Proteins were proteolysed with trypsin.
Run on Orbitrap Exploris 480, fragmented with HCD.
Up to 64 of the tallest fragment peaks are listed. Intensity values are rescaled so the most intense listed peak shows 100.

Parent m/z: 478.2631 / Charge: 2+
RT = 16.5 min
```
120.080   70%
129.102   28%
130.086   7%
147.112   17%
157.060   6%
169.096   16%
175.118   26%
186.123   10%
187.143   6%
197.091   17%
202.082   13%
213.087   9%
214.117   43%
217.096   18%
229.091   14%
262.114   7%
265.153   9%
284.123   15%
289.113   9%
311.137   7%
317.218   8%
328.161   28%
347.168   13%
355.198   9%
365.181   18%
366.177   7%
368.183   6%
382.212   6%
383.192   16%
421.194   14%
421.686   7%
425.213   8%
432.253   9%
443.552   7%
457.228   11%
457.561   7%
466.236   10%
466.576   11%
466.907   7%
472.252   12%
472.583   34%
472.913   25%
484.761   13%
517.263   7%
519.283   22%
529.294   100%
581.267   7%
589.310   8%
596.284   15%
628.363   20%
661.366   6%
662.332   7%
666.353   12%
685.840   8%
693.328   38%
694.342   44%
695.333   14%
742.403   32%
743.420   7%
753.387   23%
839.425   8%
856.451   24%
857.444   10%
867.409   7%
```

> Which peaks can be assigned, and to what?
129.102: y1-H2O
130.086: y1-NH3
147.112: y1
186.123: a2
197.091: b2-NH3
214.117: b2
265.153: y5²⁺
284.123: int(PDA)
311.137: b3-NH3
317.218: y3
328.161: b3
383.192: int(VPDA)
425.213: int(NNVP)
529.294: y5
628.363: y6
693.328: b7-NH3
742.403: y7
839.425: y8-NH3
856.451: y8

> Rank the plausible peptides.
VNNVPDAVK
How sure: 0.99
Also possible: none close

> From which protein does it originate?
Tyrosine-protein kinase receptor cam-1 (cam-1, G5EGK5), residues 127 to 135.

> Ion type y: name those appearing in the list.
y1, y3, y5, y6, y7 and y8.

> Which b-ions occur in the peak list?
b2 and b3.